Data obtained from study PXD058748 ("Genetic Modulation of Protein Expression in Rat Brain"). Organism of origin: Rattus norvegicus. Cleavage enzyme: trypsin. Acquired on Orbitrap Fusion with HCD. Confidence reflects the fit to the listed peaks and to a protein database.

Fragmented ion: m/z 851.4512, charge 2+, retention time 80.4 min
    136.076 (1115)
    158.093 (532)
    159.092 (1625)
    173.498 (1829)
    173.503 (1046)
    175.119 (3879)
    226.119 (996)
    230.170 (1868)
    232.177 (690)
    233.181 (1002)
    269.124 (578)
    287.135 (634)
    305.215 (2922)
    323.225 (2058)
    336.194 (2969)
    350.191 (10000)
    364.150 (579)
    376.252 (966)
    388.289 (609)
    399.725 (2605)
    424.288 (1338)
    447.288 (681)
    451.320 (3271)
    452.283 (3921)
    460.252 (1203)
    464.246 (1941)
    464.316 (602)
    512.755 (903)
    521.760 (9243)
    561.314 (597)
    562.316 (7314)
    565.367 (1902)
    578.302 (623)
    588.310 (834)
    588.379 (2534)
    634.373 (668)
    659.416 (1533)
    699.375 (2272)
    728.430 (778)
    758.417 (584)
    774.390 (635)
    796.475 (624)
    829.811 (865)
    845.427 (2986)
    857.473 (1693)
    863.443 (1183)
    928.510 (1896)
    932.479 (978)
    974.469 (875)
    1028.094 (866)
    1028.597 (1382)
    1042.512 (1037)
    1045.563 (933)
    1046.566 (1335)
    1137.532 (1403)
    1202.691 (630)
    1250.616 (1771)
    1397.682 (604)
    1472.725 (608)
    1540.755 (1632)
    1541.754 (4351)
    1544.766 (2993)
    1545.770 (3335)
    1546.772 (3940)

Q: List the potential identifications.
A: (tmtpro)-FIYEAWQGVER 99%

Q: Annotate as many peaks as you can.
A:
mz,ion
175.119,y1
460.252,y4
588.310,y5
774.390,y6
845.427,y7
974.469,y8
1137.532,y9
1250.616,y10
452.283,b1
565.367,b2
728.430,b3
857.473,b4
928.510,b5
158.093,y1-NH3
287.135,y2-NH3
424.288,a1
364.150,int(YEA)
136.076,imm. Y
159.092,imm. W
305.215,cleaved tag